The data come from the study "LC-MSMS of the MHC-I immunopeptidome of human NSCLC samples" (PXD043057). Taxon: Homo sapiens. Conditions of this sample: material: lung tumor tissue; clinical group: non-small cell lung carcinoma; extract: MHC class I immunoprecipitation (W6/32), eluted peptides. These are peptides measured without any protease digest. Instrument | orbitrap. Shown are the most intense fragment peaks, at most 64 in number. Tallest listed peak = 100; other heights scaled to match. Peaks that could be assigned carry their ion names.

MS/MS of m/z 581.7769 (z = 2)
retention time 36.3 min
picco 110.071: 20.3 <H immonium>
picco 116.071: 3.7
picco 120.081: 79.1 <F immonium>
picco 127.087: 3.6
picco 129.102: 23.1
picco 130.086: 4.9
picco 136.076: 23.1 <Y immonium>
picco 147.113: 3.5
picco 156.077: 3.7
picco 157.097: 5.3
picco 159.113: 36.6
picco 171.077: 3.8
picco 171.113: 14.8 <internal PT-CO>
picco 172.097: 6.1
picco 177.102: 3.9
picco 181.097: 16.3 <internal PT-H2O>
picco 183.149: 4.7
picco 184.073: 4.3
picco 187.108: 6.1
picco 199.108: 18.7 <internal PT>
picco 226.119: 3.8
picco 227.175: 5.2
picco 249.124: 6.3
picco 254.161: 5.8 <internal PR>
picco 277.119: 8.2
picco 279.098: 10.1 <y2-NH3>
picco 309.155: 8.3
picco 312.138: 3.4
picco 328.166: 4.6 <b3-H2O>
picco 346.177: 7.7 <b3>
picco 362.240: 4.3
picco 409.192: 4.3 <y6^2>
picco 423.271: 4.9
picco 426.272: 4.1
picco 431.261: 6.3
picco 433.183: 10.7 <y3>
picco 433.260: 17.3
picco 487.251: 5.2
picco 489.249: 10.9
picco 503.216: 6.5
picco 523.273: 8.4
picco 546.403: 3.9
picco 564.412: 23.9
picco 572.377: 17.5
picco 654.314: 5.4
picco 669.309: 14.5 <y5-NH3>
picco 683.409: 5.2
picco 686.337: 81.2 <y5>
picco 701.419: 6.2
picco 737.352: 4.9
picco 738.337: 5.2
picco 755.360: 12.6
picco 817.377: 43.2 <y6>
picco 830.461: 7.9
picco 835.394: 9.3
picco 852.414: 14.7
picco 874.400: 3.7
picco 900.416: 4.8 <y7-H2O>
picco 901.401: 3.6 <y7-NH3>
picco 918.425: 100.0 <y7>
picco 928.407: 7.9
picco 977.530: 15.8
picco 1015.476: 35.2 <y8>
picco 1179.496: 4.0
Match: FPTMPRHNY [confident, 99%]
Theoretical neutral mass: 1161.5389 Da | Cleavages seen: 5 of 8 | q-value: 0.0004 | Stretches of unproven order: P5-R6, H7-Y9